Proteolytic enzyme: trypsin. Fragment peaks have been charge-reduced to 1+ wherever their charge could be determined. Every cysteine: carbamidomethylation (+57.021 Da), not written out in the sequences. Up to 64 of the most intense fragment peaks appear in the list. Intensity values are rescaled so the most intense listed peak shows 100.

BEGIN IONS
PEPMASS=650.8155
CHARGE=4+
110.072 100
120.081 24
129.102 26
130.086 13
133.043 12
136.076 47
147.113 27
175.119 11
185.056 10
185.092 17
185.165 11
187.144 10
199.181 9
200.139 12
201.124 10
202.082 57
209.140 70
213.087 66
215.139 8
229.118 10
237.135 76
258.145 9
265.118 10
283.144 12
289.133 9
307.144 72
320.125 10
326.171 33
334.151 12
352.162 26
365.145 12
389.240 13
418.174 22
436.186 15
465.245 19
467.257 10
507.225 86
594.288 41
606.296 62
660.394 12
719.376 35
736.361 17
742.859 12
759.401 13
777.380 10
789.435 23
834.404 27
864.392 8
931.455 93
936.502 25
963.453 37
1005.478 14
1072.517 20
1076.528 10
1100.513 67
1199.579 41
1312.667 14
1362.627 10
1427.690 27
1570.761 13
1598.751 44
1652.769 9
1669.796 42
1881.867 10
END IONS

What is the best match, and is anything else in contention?
HVDIEPSNAHVLDGNAPDLVAECK
Match probability: 99%

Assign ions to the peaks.
| m/z | ion |
|---|---|
| 147.11 | y(1) |
| 307.14 | y(2) |
| 436.19 | y(3) |
| 507.23 | y(4) |
| 606.30 | y(5) |
| 719.38 | y(6) |
| 834.40 | y(7) |
| 931.46 | y(8) |
| 237.14 | b(2) |
| 352.16 | b(3) |
| 465.25 | b(4) |
| 594.29 | b(5) |
| 963.45 | b(9) |
| 1100.51 | b(10) |
| 1199.58 | b(11) |
| 1312.67 | b(12) |
| 1427.69 | b(13) |
| 742.86 | b(14)²⁺ |
| 1598.75 | b(15) |
| 1669.80 | b(16) |
| 1881.87 | b(18) |
| 129.10 | y(1)-H2O |
| 130.09 | y(1)-NH3 |
| 289.13 | y(2)-H2O |
| 418.17 | y(3)-H2O |
| 334.15 | b(3)-H2O |
| 1652.77 | b(16)-NH3 |
| 209.14 | a(2) |
| 1072.52 | a(10) |
| 1570.76 | a(15) |
| 185.09 | internal-PS |
| 201.12 | internal-DI-CO |
| 202.08 | internal-SN |
| 213.09 | internal-PD |
| 229.12 | internal-DI |
| 326.17 | internal-PDL |
| 110.07 | imm. H |
| 133.04 | imm. C(cam) |